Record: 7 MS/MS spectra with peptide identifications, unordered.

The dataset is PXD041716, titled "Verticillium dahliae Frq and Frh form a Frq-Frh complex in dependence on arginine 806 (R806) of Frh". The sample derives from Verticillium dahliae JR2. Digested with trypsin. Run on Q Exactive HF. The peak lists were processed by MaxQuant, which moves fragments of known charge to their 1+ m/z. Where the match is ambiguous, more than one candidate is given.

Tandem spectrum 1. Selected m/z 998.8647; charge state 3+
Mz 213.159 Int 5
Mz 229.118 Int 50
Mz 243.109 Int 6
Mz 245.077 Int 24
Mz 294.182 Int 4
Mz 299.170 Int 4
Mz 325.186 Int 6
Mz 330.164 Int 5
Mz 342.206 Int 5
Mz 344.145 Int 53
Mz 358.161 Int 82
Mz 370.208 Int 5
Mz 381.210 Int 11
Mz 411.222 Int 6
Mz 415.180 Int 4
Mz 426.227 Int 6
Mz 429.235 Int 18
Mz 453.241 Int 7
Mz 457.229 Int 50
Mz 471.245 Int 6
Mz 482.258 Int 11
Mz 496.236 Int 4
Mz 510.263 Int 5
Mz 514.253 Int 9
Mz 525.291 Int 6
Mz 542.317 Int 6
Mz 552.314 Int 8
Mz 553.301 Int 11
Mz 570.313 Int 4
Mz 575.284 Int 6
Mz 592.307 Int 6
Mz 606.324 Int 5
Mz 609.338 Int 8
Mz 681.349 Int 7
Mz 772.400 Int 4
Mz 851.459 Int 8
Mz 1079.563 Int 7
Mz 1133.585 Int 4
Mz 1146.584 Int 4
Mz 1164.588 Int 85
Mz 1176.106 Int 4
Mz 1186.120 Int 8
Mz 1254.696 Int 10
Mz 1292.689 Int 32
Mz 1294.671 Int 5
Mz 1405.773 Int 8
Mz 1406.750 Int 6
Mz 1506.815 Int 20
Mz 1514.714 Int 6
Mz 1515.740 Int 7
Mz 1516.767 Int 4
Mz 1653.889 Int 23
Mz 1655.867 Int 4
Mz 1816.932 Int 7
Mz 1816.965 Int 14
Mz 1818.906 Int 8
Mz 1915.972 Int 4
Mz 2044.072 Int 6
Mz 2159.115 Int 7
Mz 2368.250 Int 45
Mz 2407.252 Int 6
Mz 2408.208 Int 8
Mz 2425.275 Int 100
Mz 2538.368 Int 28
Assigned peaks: 294.182 = y2+ +FK, 381.210 = y3+ +S, 482.258 = y4+ +T, 553.301 = y5+ +A, 681.349 = y6+ +Q, 851.459 = y8+ +GI, 426.227 = y8++, 1164.588 = y11+ +PSE, 1292.689 = y12+ +K, 1405.773 = y13+ +I, 1506.815 = y14+ +T, 1653.889 = y15+ +F, 1816.932 = y16+ +Y, 2044.072 = y18+ +QV, 2368.250 = y21+ +PIN, 2425.275 = y22+ +G, 2538.368 = y23+ +L, 229.118 = b2+ +ID, 358.161 = b3+ +E, 457.229 = b4+ +V, 570.313 = b5+ +L, 1079.563 = b10+, 1146.584 = y11-H2O+, 1176.106 = y21-NH3++, 2407.252 = y22-H2O+, 2408.208 = y22-NH3+, 552.314 = b5-H2O+, 330.164 = a3+, 429.235 = a4+, 542.317 = a5+, 213.159 = VL internal, 243.109 = NQ internal, 245.077 = DE internal, 299.170 = GIQ internal, 325.186 = PIN internal, 344.145 = DEV internal, 370.208 = GIQA internal
Candidate: IDEVLGPINQVYFTIKPSEGIQATSFK
Reliability: 99%
Calculated monoisotopic mass: 2993.5750 Da | Matched intensity: 82% | Bonds covered: 19 of 26 | Protein: H/ACA ribonucleoprotein complex subunit (BJF96_g10016, A0A444RJI1) | Taxon: Verticillium dahliae | Neutral mass: 2993.572 Da

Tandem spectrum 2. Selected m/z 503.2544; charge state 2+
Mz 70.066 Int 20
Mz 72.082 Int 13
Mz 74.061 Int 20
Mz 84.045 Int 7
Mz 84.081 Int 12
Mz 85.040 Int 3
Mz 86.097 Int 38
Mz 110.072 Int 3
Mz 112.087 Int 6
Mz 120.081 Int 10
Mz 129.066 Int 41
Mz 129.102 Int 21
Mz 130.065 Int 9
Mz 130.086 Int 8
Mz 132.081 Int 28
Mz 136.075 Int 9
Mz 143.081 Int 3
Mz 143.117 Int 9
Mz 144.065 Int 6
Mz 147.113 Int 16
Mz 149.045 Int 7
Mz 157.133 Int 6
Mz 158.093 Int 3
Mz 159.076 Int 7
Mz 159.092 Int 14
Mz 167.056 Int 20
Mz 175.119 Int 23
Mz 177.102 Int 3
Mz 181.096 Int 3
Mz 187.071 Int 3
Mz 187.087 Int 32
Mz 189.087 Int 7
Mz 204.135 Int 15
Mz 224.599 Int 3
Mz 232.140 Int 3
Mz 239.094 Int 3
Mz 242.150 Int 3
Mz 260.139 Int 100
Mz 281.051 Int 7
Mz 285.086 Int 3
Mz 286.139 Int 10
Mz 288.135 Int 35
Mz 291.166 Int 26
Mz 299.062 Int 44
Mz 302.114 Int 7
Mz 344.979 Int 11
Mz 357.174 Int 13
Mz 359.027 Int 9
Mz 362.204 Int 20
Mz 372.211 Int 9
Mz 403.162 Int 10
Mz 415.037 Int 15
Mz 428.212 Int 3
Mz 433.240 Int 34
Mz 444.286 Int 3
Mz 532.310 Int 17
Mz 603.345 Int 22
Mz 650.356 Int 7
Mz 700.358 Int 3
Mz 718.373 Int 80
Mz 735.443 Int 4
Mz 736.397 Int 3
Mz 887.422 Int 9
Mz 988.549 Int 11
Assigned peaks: 147.113 = y1+ +K, 204.135 = y2+ +G, 291.166 = y3+ +S, 362.204 = y4+ +A, 433.240 = y5+ +A, 532.310 = y6+ +V, 603.345 = y7+ +A, 718.373 = y8+ +D, 288.135 = b2+ +TW, 403.162 = b3+ +D, 129.102 = y1-H2O+, 130.086 = y1-NH3+, 700.358 = y8-H2O+, 887.422 = y9-NH3+, 74.061 = a1+, 260.139 = a2+, 143.081 = AA internal, 159.076 = AS internal, 187.071 = DA internal, 242.150 = AVA internal, 286.139 = DAV internal, 302.114 = WD internal, 357.174 = DAVA internal, 72.082 = imm V, 84.081 = imm K-NH3, 159.092 = imm W
Candidate: TWDAVAASGK
Reliability: 99%
Calculated monoisotopic mass: 1004.4927 Da | Matched intensity: 55% | Bonds covered: 8 of 9 | Neutral mass: 1004.494 Da

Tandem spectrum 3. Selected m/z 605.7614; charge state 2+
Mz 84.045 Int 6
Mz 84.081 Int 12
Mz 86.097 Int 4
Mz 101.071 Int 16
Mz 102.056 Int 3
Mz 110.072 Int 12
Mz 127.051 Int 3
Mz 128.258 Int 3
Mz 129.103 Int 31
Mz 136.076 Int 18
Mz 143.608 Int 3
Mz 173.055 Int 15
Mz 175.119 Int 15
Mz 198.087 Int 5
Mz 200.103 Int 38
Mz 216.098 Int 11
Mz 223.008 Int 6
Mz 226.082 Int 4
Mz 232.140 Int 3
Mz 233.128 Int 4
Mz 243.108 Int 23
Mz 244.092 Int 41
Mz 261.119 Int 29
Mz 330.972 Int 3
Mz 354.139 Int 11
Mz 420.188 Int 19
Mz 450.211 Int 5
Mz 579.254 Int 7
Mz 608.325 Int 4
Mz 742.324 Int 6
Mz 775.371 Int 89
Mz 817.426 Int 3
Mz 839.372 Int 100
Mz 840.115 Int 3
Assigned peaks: 175.119 = y1+ +R, 232.140 = y2+ +G, 450.211 = y4+ +M[+15.9949]A, 579.254 = y5+ +E, 742.324 = y6+ +Y, 839.372 = y7+ +P, 420.188 = y7++, 173.055 = b2+ +GD, 244.092 = b3+ +A, 775.371 = y7-CH4SO+, 226.082 = b3-H2O+, 354.139 = b4-H2O+, 216.098 = a3+, 200.103 = AQ internal, 84.045 = imm E-H2O, 101.071 = imm Q, 102.056 = imm E, 136.076 = imm Y
Candidate: GDAQPYEM[+15.9949]AGR
Reliability: 99%
Calculated monoisotopic mass: 1209.5084 Da | Matched intensity: 73% | Bonds covered: 8 of 10 | Protein: Ribosome maturation protein SDO1/SBDS N-terminal domain-containing protein (BJF96_g7430, A0A2J8BWQ4) | Taxon: Verticillium dahliae | Neutral mass: 1209.508 Da

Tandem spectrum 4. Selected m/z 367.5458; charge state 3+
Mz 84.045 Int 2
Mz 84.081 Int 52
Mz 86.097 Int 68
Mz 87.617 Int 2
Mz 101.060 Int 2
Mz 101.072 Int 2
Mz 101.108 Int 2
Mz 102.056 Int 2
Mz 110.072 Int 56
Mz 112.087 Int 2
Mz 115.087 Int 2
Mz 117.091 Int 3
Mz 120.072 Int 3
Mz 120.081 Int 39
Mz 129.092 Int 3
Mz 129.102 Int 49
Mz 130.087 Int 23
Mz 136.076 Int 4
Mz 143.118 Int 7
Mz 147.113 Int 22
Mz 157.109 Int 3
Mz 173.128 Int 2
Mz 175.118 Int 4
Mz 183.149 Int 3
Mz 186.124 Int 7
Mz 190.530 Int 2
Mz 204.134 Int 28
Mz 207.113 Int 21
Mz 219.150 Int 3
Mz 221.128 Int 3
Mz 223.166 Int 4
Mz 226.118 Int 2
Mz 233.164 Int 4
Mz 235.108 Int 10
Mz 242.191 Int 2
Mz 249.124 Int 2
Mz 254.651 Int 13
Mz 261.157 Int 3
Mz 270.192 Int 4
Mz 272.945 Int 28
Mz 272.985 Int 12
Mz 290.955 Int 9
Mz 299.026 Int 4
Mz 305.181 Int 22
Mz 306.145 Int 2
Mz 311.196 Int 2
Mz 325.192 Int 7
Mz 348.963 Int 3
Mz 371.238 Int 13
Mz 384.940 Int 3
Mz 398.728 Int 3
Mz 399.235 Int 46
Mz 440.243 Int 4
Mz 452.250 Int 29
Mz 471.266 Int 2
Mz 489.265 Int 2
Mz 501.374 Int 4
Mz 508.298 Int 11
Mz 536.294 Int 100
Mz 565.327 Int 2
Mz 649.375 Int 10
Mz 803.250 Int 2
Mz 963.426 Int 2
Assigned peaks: 147.113 = y1+ +K, 204.134 = y2+ +G, 305.181 = y3+ +T, 452.250 = y4+ +F, 565.327 = y5+ +L, 270.192 = b2+ +RL, 399.235 = b3+ +E, 536.294 = b4+ +H, 649.375 = b5+ +L, 325.192 = b5++, 398.728 = b6++ +F, 129.102 = y1-H2O+, 130.087 = y1-NH3+, 186.124 = y2-H2O+, 440.243 = b7-H2O++, 371.238 = a3+, 508.298 = a4+, 221.128 = FT-CO internal, 233.164 = LF-CO internal, 249.124 = FT internal, 261.157 = LF internal, 306.145 = FTG internal, 84.045 = imm E-H2O, 84.081 = imm K-NH3, 86.097 = imm L/I, 101.108 = imm K, 102.056 = imm E, 110.072 = imm H, 112.087 = imm R-NH3, 120.081 = imm F
Candidate: RLEHLFTGK
Reliability: 99%
Calculated monoisotopic mass: 1099.6138 Da | Matched intensity: 78% | Bonds covered: 7 of 8 | Neutral mass: 1099.616 Da

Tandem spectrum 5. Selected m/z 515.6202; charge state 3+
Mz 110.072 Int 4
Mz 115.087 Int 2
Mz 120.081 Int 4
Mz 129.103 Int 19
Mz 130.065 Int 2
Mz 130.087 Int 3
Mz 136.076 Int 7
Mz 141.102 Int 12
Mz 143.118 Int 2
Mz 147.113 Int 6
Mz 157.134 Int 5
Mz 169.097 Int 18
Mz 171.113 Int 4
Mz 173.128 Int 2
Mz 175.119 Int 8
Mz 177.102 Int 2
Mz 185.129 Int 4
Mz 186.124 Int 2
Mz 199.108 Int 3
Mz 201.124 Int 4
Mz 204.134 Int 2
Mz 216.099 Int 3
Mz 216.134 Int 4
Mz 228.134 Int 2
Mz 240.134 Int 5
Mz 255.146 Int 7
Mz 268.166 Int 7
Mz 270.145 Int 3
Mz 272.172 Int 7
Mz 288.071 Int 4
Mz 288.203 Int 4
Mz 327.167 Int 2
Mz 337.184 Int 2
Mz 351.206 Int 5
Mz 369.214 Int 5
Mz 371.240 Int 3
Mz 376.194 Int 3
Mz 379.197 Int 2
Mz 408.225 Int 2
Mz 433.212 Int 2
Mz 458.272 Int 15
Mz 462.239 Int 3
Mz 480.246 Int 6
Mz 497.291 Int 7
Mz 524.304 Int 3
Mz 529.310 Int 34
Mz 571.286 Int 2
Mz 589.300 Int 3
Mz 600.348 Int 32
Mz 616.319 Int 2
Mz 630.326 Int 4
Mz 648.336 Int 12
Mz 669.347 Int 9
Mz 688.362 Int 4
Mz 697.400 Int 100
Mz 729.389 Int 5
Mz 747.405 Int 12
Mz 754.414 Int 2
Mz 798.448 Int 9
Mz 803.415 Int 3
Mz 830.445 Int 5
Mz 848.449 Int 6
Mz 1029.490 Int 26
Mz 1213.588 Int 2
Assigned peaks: 175.119 = y1+ +R, 272.172 = y2+ +P, 371.240 = y3+ +V, 186.124 = y3++, 458.272 = y4+ +S, 529.310 = y5+ +A, 600.348 = y6+ +A, 697.400 = y7+ +P, 798.448 = y8+ +T, 216.134 = b2+ +SK, 379.197 = b3+ +Y, 480.246 = b4+ +T, 648.336 = b6+ +PA, 747.405 = b7+ +V, 848.449 = b8+ +T, 255.146 = y2-NH3+, 524.304 = y11-H2O++, 199.108 = b2-NH3+, 462.239 = b4-H2O+, 630.326 = b6-H2O+, 729.389 = b7-H2O+, 830.445 = b8-H2O+, 351.206 = a3+, 141.102 = PA-CO internal, 143.118 = AV-CO internal, 169.097 = PA internal, 171.113 = AV internal, 173.128 = VT-CO internal, 201.124 = VT internal, 240.134 = PAA internal, 268.166 = PAV internal, 270.145 = TPA internal, 327.167 = PAAS internal, 369.214 = TPAV internal, 433.212 = YTPA internal, 136.076 = imm Y
Candidate: SKYTPAVTPAASVPR
Reliability: 99%
Calculated monoisotopic mass: 1543.8358 Da | Matched intensity: 73% | Bonds covered: 12 of 14 | Neutral mass: 1543.839 Da

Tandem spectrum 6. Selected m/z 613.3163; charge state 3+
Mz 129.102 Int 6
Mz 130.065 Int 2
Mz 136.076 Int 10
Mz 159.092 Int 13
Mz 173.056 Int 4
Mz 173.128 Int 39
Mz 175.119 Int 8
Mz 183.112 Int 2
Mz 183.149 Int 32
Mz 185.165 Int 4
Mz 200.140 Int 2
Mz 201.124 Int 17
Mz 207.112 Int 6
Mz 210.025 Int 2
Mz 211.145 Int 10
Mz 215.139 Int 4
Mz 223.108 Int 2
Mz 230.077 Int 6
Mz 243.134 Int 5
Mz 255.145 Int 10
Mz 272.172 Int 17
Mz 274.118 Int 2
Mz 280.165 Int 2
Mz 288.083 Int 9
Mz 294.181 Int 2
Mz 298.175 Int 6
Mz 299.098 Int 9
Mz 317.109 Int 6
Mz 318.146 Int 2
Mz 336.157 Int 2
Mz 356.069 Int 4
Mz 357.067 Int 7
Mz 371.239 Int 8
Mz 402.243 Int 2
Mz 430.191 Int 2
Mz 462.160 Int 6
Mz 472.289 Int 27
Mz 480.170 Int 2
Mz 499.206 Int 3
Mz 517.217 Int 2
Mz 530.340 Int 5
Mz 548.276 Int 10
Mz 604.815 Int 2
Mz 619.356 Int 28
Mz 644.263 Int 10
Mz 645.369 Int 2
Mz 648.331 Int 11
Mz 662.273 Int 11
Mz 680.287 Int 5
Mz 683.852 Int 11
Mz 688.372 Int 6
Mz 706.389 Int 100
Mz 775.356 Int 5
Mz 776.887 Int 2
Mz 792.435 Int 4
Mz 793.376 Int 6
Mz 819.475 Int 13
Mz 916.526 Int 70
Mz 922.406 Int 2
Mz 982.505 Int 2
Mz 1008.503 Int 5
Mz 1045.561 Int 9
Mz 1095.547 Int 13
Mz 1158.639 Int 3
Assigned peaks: 175.119 = y1+ +R, 272.172 = y2+ +P, 371.239 = y3+ +V, 472.289 = y4+ +T, 619.356 = y5+ +F, 706.389 = y6+ +S, 819.475 = y7+ +I, 916.526 = y8+ +P, 1045.561 = y9+ +E, 1158.639 = y10+ +I, 201.124 = b2+ +TV, 430.191 = b4+ +ND, 517.217 = b5+ +S, 680.287 = b6+ +Y, 793.376 = b7+ +I, 922.406 = b8+ +E, 255.145 = y2-NH3+, 688.372 = y6-H2O+, 183.112 = b2-H2O+, 662.273 = b6-H2O+, 775.356 = b7-H2O+, 173.128 = a2+, 183.149 = PI-CO internal, 211.145 = PI internal, 215.139 = IE-CO internal, 230.077 = ND internal, 243.134 = IE internal, 280.165 = PIS-H2O internal, 298.175 = PIS internal, 299.098 = NDS-H2O internal, 317.109 = NDS internal, 318.146 = SFT-H2O internal, 336.157 = SFT internal, 480.170 = NDSY internal, 136.076 = imm Y
Candidate: TVNDSYIEPISFTVPR
Reliability: 99%
Calculated monoisotopic mass: 1836.9258 Da | Matched intensity: 76% | Bonds covered: 13 of 15 | Neutral mass: 1836.927 Da

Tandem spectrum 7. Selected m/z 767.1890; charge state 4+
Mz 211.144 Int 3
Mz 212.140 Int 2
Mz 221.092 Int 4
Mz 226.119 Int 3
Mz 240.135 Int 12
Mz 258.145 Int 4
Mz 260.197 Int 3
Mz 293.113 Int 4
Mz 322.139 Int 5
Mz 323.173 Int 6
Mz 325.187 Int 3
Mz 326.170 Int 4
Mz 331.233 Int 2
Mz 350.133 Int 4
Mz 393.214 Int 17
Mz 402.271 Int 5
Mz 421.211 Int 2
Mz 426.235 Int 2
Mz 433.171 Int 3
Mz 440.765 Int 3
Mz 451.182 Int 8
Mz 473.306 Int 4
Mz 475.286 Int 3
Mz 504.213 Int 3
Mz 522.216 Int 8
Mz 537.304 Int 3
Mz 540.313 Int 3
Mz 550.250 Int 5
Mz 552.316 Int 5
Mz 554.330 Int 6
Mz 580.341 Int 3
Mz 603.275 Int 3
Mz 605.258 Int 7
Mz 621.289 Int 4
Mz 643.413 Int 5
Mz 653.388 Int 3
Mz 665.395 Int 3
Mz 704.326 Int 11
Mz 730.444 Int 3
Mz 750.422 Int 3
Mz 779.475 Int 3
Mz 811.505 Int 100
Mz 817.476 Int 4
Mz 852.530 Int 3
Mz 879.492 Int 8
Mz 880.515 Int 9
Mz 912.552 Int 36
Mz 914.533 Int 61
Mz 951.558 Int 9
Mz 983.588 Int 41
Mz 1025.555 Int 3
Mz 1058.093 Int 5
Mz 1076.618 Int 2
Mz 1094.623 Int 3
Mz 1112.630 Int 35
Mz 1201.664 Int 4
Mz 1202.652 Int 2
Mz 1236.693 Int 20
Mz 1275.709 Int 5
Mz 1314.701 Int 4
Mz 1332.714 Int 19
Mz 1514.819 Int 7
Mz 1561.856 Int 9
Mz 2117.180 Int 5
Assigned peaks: 260.197 = y2+ +LK, 475.286 = y4+ +QS, 730.444 = y7+ +AAL, 817.476 = y8+ +S, 914.533 = y9+ +P, 1236.693 = y12+ +PPQ, 1561.856 = y15+ +PVE, 1058.093 = y20++, 540.313 = b6+, 880.515 = b9+ +LNL, 440.765 = b9++, 951.558 = b10+ +A, 750.422 = b22+++, 1025.555 = y10-NH3+, 852.530 = a9+, 240.135 = PAA internal, 323.173 = PPQ internal, 325.187 = PIN internal, 326.170 = PVE internal, 426.235 = PINT internal, 554.330 = PINTK internal, 580.341 = PAALNL internal
Candidate: ATKPAALNLAPINTKPVEPPQPSAALQSLK
Reliability: 90%
Calculated monoisotopic mass: 3064.7285 Da | Matched intensity: 31% | Bonds covered: 10 of 29 | Neutral mass: 3064.727 Da